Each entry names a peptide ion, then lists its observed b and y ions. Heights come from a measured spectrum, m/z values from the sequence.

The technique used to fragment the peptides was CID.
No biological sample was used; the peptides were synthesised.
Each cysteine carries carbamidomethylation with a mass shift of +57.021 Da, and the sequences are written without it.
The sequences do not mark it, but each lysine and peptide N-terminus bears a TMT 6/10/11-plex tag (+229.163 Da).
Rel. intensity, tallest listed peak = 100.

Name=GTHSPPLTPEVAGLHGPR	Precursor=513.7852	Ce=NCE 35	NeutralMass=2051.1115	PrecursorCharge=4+
(233.630, 5) [y4 2+] (263.153, 3) [b3 2+] (272.172, 1) [y2] (290.172, 1) [y5 2+] (306.669, 10) [b4 2+] (312.507, 1) [y9 3+] (318.682, 4) [y6 2+] (329.193, 9) [y3]
(344.858, 1) [y10 3+] (354.201, 6) [y7 2+] (355.195, 2) [b5 2+] (388.239, 1) [b2] (403.722, 10) [b6 2+] (448.586, 4) [y13 3+] (460.264, 1) [b7 2+] (466.252, 13) [y4]
(480.937, 100) [y14 3+] (516.783, 2) [y10 2+] (525.298, 6) [b3] (567.307, 6) [y11 2+] (575.316, 5) [b15 3+] (579.336, 3) [y5] (594.323, 3) [b16 3+] (612.330, 24) [b4]
(623.849, 11) [y12 2+] (626.674, 1) [b17 3+] (636.358, 12) [y6] (672.375, 25) [y13 2+] (673.369, 8) [b11 2+] (707.395, 6) [y7] (708.888, 4) [b12 2+] (709.383, 1) [b5]
(720.902, 22) [y14 2+] (737.399, 6) [b13 2+] (764.418, 2) [y15 2+] (793.941, 1) [b14 2+] (806.463, 2) [y8] (1032.558, 2) [y10]
$$$$

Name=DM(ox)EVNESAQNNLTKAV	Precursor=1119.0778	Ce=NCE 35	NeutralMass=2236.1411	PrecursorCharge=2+
(345.197, 12) [b1] (546.381, 12) [y3] (621.275, 12) [b3] (647.429, 25) [y4] (720.344, 12) [b4] (874.556, 25) [y6] (963.429, 38) [b6] (988.599, 25) [y7]
(1025.020, 75) [b14 2+] (1060.538, 100) [b15 2+] (1187.695, 25) [y9] (1249.557, 12) [b9] (1274.727, 50) [y10] (1403.769, 25) [y11] (1517.812, 38) [y12] (1616.880, 25) [y13]
$$$$

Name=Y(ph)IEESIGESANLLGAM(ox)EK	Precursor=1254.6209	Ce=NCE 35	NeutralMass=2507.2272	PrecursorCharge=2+
(376.276, 21) [y1] (473.200, 27) [b1] (505.318, 18) [y2] (586.284, 16) [b2] (652.354, 18) [y3] (704.371, 1) [y11 2+] (715.327, 48) [b3] (723.391, 13) [y4]
(732.882, 3) [y12 2+] (780.412, 87) [y5] (789.424, 3) [y13 2+] (832.940, 2) [y14 2+] (844.369, 82) [b4] (893.496, 43) [y6] (897.461, 4) [y15 2+] (931.401, 20) [b5]
(1006.580, 32) [y7] (1018.525, 5) [y17 2+] (1044.485, 24) [b6] (1101.507, 32) [b7] (1120.623, 46) [y8] (1191.661, 100) [y9] (1230.549, 94) [b8] (1278.693, 60) [y10]
(1317.581, 11) [b9] (1388.618, 11) [b10] (1407.735, 14) [y11] (1464.757, 90) [y12] (1502.661, 32) [b11] (1577.841, 18) [y13] (1615.745, 40) [b12] (1664.873, 38) [y14]
(1728.829, 65) [b13] (1785.851, 13) [b14] (1793.915, 13) [y15] (1856.888, 21) [b15] (1922.958, 7) [y16]
$$$$

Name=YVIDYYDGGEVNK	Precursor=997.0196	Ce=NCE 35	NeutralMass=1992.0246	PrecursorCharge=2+
(376.276, 7) [y1] (393.234, 22) [b1] (490.319, 10) [y2] (492.302, 25) [b2] (589.387, 12) [y3] (605.386, 16) [b3] (718.430, 3) [y4] (720.413, 77) [b4]
(775.451, 5) [y5] (832.473, 100) [y6] (883.476, 21) [b5] (947.500, 22) [y7] (1046.540, 10) [b6] (1110.563, 20) [y8] (1161.567, 68) [b7] (1218.588, 6) [b8]
(1273.626, 60) [y9] (1275.609, 5) [b9] (1388.653, 21) [y10] (1404.652, 10) [b10] (1501.737, 15) [y11] (1503.720, 6) [b11] (1600.806, 8) [y12] (1617.763, 4) [b12]
$$$$

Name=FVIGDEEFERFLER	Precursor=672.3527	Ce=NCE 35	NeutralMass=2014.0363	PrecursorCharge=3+
(304.162, 1) [y2] (360.711, 13) [y5 2+] (377.239, 5) [b1] (417.246, 2) [y3] (476.307, 8) [b2] (498.767, 21) [y7 2+] (563.288, 24) [y8 2+] (564.314, 9) [y4]
(589.391, 8) [b3] (627.809, 100) [y9 2+] (646.413, 2) [b4] (685.323, 2) [y10 2+] (713.833, 3) [y11 2+] (726.372, 5) [b10 2+] (761.440, 49) [b5] (770.376, 6) [y12 2+]
(799.906, 5) [b11 2+] (819.910, 8) [y13 2+] (856.448, 4) [b12 2+] (890.482, 11) [b6] (920.970, 53) [b13 2+] (1019.525, 10) [b7] (1295.636, 4) [b9]
$$$$

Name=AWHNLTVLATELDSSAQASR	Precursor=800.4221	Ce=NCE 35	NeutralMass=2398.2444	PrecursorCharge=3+
(262.151, 12) [y2] (312.676, 2) [b3 2+] (333.188, 19) [y3] (369.698, 14) [b4 2+] (426.240, 13) [b5 2+] (461.247, 26) [y4] (467.733, 40) [y9 2+] (476.764, 18) [b6 2+]
(487.287, 2) [b2] (526.298, 24) [b7 2+] (532.284, 36) [y5] (582.840, 45) [b8 2+] (618.359, 76) [b9 2+] (619.316, 46) [y6] (624.346, 8) [b3] (668.882, 30) [b10 2+]
(674.839, 3) [y13 2+] (706.348, 44) [y7] (724.373, 60) [y14 2+] (733.404, 100) [b11 2+] (738.388, 6) [b4] (774.897, 5) [y15 2+] (789.946, 20) [b12 2+] (821.375, 73) [y8]
(831.439, 3) [y16 2+] (847.459, 98) [b13 2+] (851.473, 5) [b5] (888.460, 2) [y17 2+] (890.975, 67) [b14 2+] (934.459, 97) [y9] (952.520, 6) [b6] (956.990, 5) [y18 2+]
(970.010, 36) [b16 2+] (1034.039, 95) [b17 2+] (1050.029, 2) [y19 2+] (1051.589, 10) [b7] (1063.501, 23) [y10] (1069.558, 83) [b18 2+] (1113.074, 71) [b19 2+] (1164.549, 31) [y11]
(1235.710, 18) [b9] (1336.757, 2) [b10] (1348.670, 7) [y13] (1447.739, 2) [y14] (1548.786, 1) [y15]
$$$$

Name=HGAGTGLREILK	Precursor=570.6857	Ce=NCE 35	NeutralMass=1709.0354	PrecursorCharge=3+
(248.147, 7) [b3 2+] (301.726, 1) [y3 2+] (355.693, 8) [b6 2+] (366.247, 1) [y4 2+] (367.229, 16) [b1] (376.276, 48) [y1] (412.235, 4) [b7 2+] (424.251, 8) [b2]
(444.297, 3) [y5 2+] (489.360, 46) [y2] (490.285, 42) [b8 2+] (495.288, 11) [b3] (500.839, 8) [y6 2+] (529.350, 9) [y7 2+] (552.309, 26) [b4] (554.807, 33) [b9 2+]
(579.874, 2) [y8 2+] (602.444, 22) [y3] (608.385, 11) [y9 2+] (611.349, 12) [b10 2+] (643.903, 7) [y10 2+] (653.357, 9) [b5] (667.891, 18) [b11 2+] (672.414, 100) [y11 2+]
(710.378, 26) [b6] (731.486, 28) [y4] (823.462, 8) [b7] (1343.821, 1) [y11]
$$$$